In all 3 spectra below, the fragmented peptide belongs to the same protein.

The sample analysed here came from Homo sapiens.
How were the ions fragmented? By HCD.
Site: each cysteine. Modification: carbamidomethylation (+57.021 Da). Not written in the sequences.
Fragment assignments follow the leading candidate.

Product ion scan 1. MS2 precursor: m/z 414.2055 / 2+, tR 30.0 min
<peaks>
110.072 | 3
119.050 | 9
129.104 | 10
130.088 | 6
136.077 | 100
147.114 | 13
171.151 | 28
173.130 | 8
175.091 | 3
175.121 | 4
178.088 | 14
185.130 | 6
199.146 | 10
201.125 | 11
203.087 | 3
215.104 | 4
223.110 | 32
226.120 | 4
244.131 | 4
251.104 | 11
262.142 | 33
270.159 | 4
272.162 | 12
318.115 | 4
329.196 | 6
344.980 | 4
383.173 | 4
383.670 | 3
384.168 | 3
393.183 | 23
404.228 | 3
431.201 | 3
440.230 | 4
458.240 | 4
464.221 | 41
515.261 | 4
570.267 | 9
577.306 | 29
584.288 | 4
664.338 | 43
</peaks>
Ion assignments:
147.114	y1
262.142	y2
393.183	y3
464.221	y4
577.306	y5
664.338	y6
251.104	b2
129.104	y1-H2O
130.088	y1-NH3
244.131	y2-H2O
223.110	a2
173.130	internal-SI-CO
175.091	internal-AM-CO
185.130	internal-IA
201.125	internal-SI
203.087	internal-AM
272.162	internal-SIA
318.115	internal-AMD
431.201	internal-IAMD
136.077	imm. Y
Peptide matches:
- YSIAMDK | very strong, 99%

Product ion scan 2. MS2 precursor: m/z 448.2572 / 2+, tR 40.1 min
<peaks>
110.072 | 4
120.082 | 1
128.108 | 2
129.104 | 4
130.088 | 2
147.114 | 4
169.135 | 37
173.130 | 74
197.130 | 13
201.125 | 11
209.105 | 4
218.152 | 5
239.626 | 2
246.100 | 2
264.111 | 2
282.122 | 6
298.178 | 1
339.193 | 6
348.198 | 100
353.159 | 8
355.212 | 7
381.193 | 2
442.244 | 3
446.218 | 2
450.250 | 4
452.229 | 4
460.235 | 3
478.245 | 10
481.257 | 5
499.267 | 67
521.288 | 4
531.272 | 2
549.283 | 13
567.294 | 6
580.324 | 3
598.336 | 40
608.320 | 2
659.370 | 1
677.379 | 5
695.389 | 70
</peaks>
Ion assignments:
147.114	y1
218.152	y2
355.212	y3
442.244	y4
499.267	y5
598.336	y6
695.389	y7
348.198	y7++
201.125	b2
298.178	b3
129.104	y1-H2O
130.088	y1-NH3
481.257	y5-H2O
580.324	y6-H2O
677.379	y7-H2O
339.193	y7-H2O++
173.130	a2
169.135	internal-PV-CO
197.130	internal-PV
209.105	internal-HA
264.111	internal-GSH-H2O
282.122	internal-GSH
353.159	internal-GSHA
381.193	internal-VGSH
478.245	internal-PVGSH
549.283	internal-PVGSHA
110.072	imm. H
Peptide matches:
- SLPVGSHAK | very strong, 99%

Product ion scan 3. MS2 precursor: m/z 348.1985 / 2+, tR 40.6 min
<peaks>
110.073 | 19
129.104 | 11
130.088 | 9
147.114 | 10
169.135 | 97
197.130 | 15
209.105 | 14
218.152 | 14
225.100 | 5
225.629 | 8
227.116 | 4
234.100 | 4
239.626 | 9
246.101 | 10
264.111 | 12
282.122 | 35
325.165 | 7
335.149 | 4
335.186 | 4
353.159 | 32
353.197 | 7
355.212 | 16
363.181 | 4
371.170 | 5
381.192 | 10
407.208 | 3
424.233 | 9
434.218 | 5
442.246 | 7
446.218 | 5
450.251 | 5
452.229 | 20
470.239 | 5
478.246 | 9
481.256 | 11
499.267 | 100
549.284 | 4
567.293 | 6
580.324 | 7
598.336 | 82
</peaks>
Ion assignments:
147.114	y1
218.152	y2
355.212	y3
442.246	y4
499.267	y5
598.336	y6
197.130	b2
478.246	b5
239.626	b5++
549.284	b6
129.104	y1-H2O
130.088	y1-NH3
424.233	y4-H2O
481.256	y5-H2O
580.324	y6-H2O
169.135	a2
450.251	a5
209.105	internal-HA
225.100	internal-SH
264.111	internal-GSH-H2O
282.122	internal-GSH
353.159	internal-GSHA
381.192	internal-VGSH
110.073	imm. H
Peptide matches:
- PVGSHAK | very strong, 99%

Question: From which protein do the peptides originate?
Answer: Gastric inhibitory polypeptide (GIP, P09681).

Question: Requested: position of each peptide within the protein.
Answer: SLPVGSHAK (33-41), PVGSHAK (35-41), YSIAMDK (61-67).

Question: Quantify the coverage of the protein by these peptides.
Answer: 16 of its 153 residues (10%).